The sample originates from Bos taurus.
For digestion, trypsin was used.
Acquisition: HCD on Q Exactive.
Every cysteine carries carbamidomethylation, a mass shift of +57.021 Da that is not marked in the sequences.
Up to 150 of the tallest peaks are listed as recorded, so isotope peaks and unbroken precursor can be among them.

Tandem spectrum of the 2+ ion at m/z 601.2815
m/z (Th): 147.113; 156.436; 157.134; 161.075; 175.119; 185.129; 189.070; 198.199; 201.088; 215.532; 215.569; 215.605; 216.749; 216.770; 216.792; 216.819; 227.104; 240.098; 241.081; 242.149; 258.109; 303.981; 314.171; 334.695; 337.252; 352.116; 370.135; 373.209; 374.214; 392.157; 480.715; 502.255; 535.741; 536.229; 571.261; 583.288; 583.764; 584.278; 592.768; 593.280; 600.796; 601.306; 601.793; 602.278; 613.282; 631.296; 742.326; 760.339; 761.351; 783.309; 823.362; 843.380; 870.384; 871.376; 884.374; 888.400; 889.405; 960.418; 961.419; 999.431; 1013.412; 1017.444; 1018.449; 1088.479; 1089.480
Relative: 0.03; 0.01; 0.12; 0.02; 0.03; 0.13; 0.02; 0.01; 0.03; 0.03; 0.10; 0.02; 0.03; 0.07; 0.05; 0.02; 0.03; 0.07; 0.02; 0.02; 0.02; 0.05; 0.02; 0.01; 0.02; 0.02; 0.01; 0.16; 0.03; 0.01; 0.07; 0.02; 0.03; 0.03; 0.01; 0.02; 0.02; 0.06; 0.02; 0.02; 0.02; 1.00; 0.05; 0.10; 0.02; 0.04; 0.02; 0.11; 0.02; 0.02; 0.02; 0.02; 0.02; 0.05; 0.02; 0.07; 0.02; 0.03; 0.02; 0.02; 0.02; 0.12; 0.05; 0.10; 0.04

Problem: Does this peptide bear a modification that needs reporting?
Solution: No modification to report.

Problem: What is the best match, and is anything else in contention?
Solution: LAEQEEEPEK
Match confidence: 99%

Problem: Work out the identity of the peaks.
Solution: 373.209 (y3); 185.129 (b2); 1017.444 (y8); 157.134 (a2); 760.339 (y6); 1088.479 (y9); 888.400 (y7); 240.098 (int. EQ-H2O); 871.376 (y7-NH3); 1018.449 (y8 M+1); 631.296 (y5); 1089.480 (y9 M+1); 147.113 (y1); 535.741 (y9-H2O++); 201.088 (int. AE); 536.229 (y9-NH3++); 374.214 (y3 M+1); 227.104 (int. EP); 314.171 (b3); 258.109 (int. EQ); 502.255 (y4); 889.405 (y7 M+1); 613.282 (y5-H2O); 870.384 (y7-H2O); 592.768 (precursor-NH3++); 999.431 (y8-H2O); 742.326 (y6-H2O)

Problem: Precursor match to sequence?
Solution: Theoretical m/z 601.2828; mass error -2.1 ppm.